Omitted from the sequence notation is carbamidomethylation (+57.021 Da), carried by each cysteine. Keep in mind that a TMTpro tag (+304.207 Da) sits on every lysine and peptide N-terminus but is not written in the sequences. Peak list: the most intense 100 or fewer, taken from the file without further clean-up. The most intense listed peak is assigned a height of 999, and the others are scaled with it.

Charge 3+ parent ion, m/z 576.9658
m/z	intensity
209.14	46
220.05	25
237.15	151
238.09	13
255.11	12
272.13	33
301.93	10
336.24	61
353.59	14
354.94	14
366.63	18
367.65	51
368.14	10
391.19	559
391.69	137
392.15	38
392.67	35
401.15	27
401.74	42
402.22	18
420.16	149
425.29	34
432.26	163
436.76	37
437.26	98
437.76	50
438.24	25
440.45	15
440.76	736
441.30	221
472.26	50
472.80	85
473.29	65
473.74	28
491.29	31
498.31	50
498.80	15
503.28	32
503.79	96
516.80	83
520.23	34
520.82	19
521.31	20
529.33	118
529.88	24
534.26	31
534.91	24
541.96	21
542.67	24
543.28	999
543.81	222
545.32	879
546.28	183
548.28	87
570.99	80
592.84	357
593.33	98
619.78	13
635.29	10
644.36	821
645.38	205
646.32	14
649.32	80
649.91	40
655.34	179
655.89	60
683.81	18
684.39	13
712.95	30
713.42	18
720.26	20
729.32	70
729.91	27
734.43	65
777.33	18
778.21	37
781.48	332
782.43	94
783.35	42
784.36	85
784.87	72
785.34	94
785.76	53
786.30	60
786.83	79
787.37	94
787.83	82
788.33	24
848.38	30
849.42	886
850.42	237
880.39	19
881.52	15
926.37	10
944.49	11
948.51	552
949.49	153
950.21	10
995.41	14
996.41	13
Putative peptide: DAGWDVHVICPR
Confidence: 99%
Molecular formula: C70[13C]7H118N20[15N]2O21S
Calculated mass: 1727.8738 Da
Mass error: +1.0 ppm
Precursor neutral mass: 1727.876 Da
Stretches of unproven order: P11-R12
What each peak is:
- 272.13: y2
- 432.26: y3
- 545.32: y4
- 644.36: y5
- 781.48: y6
- 391.19: y6++
- 440.76: y7++
- 498.31: y8++
- 655.34: y11++
- 437.26: y11+++
- 420.16: b1
- 491.29: b2
- 548.28: b3
- 734.43: b4
- 849.42: b5
- 948.51: b6
- 543.28: b7++
- 592.84: b8++
- 649.32: b9++
- 473.29: b2-H2O
- 520.23: a3
- 570.99: p-H2O+++
- 546.28: y4 iso1
- 645.38: y5 iso1
- 782.43: y6 iso1
- 850.42: b5 iso1
- 949.49: b6 iso1

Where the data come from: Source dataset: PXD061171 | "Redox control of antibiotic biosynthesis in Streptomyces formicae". Sample: Streptomyces formicae. Sample details: material: whole-cell biomass; medium: SFM agar; time: 5 days growth. Digestion enzyme: trypsin. MS2 spectra: CID, acquired on Orbitrap Eclipse. Fragment tolerance: 0.5 m/z.